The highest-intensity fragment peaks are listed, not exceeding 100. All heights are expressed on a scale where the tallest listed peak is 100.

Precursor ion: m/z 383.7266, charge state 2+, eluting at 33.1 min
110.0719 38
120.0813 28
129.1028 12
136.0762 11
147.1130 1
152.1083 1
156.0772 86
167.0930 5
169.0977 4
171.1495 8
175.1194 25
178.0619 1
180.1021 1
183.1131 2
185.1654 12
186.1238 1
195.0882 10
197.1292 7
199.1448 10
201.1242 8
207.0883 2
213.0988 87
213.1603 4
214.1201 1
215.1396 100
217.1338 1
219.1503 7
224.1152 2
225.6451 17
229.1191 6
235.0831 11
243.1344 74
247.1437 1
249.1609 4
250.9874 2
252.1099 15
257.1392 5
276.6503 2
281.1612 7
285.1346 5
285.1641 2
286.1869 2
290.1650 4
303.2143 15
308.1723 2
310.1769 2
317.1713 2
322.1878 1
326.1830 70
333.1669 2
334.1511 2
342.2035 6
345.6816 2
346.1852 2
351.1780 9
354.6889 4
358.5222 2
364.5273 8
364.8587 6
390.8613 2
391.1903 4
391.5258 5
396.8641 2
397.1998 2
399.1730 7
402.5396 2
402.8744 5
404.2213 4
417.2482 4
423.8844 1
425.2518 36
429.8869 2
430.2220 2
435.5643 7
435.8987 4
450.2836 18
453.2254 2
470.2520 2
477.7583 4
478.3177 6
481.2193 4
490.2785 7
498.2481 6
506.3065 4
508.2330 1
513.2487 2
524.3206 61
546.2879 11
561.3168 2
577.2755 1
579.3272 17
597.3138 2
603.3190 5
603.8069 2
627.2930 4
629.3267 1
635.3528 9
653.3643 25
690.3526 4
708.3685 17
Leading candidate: LQ[+0.9840]VVLGH
Assignment confidence: 99%
Elemental formula: C35H59N9O10
Calculated mass: 765.4385 Da
Error: +0.2 ppm
Matched intensity: 60%
Order taken from the database: none
Labelled peaks: 110.0719 (Imm-H) | 156.0772 (y1) | 171.1495 (int(VV-CO)) | 185.1654 (int(VL-CO)) | 195.0882 (y2-H2O) | 199.1448 (int(VV)) | 201.1242 (int(Q[+0.9840]V-CO)) | 213.0988 (y2) | 213.1603 (int(VL)) | 215.1396 (a2) | 229.1191 (int(Q[+0.9840]V)) | 243.1344 (b2) | 308.1723 (y3-H2O) | 326.1830 (y3) | 342.2035 (b3) | 425.2518 (y4) | 524.3206 (y5) | 653.3643 (y6)

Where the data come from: The analysed material came from Homo sapiens. The method of fragmentation was HCD.